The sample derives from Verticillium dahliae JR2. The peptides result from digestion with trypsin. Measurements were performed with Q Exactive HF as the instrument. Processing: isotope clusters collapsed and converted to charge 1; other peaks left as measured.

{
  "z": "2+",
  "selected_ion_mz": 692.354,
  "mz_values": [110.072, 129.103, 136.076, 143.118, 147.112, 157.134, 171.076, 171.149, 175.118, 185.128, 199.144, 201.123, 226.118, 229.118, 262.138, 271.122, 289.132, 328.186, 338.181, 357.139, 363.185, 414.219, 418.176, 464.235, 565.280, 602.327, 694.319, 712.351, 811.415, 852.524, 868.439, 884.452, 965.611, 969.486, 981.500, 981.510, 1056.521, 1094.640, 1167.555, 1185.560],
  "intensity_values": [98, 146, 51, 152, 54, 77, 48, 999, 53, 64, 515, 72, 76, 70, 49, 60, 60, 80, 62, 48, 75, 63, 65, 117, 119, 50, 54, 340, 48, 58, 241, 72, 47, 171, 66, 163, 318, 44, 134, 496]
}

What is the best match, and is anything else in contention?
1. VVESTGVFTTTDK [near certain]

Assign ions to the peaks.
129.103 (y1-H2O), 147.112 (y1), 171.149 (a2), 199.144 (b2), 201.123 (int VE-CO), 229.118 (int VE), 262.138 (y2), 328.186 (b3), 363.185 (y3), 464.235 (y4), 565.280 (y5), 712.351 (y6), 811.415 (y7), 868.439 (y8), 969.486 (y9), 1056.521 (y10), 1167.555 (y11-H2O), 1185.560 (y11)

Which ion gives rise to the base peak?
What appears at m/z 171.149 is a2, namely the first 2 residues (VV), charge 1+, minus CO.

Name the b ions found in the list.
b2 and b3.

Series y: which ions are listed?
y1, y2, y3, y4, y5, y6, y7, y8, y9, y10 and y11.